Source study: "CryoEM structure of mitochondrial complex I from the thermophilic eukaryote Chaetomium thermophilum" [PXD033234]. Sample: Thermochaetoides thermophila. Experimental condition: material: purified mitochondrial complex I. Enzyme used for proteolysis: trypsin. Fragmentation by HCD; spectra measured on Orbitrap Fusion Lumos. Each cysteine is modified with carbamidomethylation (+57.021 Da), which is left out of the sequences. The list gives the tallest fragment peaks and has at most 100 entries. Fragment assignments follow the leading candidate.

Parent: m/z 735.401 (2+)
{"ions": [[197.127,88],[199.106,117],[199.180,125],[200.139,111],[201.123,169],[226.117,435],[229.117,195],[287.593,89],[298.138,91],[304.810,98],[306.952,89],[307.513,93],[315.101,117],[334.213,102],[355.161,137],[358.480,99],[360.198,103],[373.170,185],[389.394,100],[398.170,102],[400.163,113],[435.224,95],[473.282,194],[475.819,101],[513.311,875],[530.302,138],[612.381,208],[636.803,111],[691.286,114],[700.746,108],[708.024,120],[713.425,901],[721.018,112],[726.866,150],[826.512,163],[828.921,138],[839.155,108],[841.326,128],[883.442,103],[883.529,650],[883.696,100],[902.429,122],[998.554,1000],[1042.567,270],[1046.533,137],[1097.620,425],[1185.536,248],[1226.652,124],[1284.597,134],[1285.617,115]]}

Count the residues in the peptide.
It has 14 residues.

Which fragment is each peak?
{"513.311": "y4", "612.381": "y5 +V", "713.425": "y6 +T", "826.512": "y7 +I", "883.529": "y8 +G", "998.554": "y9 +D", "1097.620": "y10 +V", "1226.652": "y11 +E", "373.170": "b4", "226.117": "b3-H2O", "355.161": "b4-H2O", "197.127": "int(VP)", "201.123": "int(TV)", "229.117": "int(VE)"}

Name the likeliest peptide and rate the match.
GSVEVDGITVPIQR
Est. probability: 99%